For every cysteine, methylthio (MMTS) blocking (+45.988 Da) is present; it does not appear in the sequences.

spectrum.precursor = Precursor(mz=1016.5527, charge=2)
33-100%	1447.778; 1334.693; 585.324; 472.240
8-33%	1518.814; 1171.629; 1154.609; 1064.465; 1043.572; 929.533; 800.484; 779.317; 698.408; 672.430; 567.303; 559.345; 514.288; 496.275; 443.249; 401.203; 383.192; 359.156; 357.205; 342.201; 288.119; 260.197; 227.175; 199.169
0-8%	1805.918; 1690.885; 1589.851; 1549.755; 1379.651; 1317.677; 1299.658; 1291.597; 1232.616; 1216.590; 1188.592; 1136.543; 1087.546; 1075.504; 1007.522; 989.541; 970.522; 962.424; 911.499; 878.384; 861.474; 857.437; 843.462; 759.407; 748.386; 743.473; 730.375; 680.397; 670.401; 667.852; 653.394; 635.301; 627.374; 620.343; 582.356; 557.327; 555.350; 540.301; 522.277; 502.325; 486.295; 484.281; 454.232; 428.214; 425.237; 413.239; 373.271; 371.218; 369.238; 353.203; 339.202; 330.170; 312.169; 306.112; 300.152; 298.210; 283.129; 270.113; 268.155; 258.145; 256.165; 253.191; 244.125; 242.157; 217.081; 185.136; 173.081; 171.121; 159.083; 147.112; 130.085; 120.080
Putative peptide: LIDTAAIYQNEGAIGEILK
Est. probability: 99%
Modifications: none
Formula: C91H150N22O30
Mass error: +1.0 ppm
Bonds covered: 16 of 18
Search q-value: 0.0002
Protein's organism: Heligmosomoides polygyrus
Peak annotations:
1334.69 → y12
585.32 → b6
1447.78 → y13
1518.81 → y14
1171.63 → y11
559.35 → y5
1043.57 → y10
359.16 → internal-DTAA
800.48 → y8
698.41 → b7
514.29 → b5
342.20 → b3
496.28 → b5-H2O
1154.61 → y11-NH3
443.25 → b4
227.18 → b2
672.43 → y6
401.20 → internal-IDTA
929.53 → y9
260.20 → y2
288.12 → internal-DTA
557.33 → a6
1589.85 → y15
680.40 → b7-H2O
425.24 → b4-H2O
147.11 → y1
1317.68 → y12-NH3
217.08 → internal-DT
486.30 → a5
1805.92 → y17
861.47 → b8
743.47 → y7
256.17 → internal-AAI
502.33 → y4
413.24 → internal-IGEI
1690.89 → y16
989.54 → b9
1232.62 → b11
667.85 → y12^2+
843.46 → b8-H2O
130.09 → y1-NH3

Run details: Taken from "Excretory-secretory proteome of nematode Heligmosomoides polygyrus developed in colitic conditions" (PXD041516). The sample was prepared from Heligmosomoides polygyrus bakeri. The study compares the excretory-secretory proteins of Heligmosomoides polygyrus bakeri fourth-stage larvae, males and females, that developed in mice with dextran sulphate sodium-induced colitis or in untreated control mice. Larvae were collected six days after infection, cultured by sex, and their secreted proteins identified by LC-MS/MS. Conditions of this sample: material: excretory-secretory products; time: L4 stage (6 days post infection). Proteins were cut into peptides with trypsin. The mass spectrometer used for acquisition was LTQ Orbitrap Elite.